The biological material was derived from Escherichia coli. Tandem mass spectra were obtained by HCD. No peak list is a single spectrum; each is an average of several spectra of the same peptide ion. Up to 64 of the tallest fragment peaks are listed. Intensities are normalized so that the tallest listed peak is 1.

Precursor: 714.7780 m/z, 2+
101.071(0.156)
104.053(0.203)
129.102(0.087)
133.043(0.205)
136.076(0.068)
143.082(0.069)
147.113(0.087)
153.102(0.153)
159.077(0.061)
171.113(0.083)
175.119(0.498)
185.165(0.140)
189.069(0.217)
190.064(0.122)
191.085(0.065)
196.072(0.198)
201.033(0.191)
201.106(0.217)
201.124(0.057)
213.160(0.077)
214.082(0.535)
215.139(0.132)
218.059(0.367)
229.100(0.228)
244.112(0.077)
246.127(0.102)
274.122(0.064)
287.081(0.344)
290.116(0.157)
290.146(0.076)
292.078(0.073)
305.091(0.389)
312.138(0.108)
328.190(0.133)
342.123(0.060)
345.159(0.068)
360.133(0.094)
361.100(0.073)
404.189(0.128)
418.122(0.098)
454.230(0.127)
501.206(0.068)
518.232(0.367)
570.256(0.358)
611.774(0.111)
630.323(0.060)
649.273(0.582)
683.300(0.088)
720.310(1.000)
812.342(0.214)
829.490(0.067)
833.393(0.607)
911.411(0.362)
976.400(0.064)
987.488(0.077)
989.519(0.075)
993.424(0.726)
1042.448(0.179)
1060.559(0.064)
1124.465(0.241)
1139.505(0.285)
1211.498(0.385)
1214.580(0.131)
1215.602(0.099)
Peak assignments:
y1 +R	175.119
y2 +D	290.146
y3 +N	404.189
y4 +N	518.232
y5 +M	649.273
y6 +A	720.310
y7 +L	833.393
y8 +C[Carbamidomethyl]	993.424
y9 +M	1124.465
y10 +S	1211.498
b2 +GC[Carbamidomethyl]	218.059
b3 +S	305.091
y4-NH3	501.206
y8-NH3	976.400
b3-H2O	287.081
b4-H2O	418.122
a2	190.064
internal C[Carbamidomethyl]L-CO	246.127
internal C[Carbamidomethyl]L	274.122
internal MC[Carbamidomethyl]	292.078
internal C[Carbamidomethyl]LA	345.159
internal MNN	360.133
immonium M	104.053
immonium C(cam)	133.043
Candidates:
  GC[Carbamidomethyl]SMC[Carbamidomethyl]LAMNNDR | 0.99
Calculated mass: 1427.5414 Da | Matched intensity: 55% | Bond coverage: 10 of 11 | From protein: 3-isopropylmalate dehydratase large subunit (leuC, P0A6A6) | Location: 406-417 | Organism: Escherichia coli | Order not shown by the fragments: G1-C2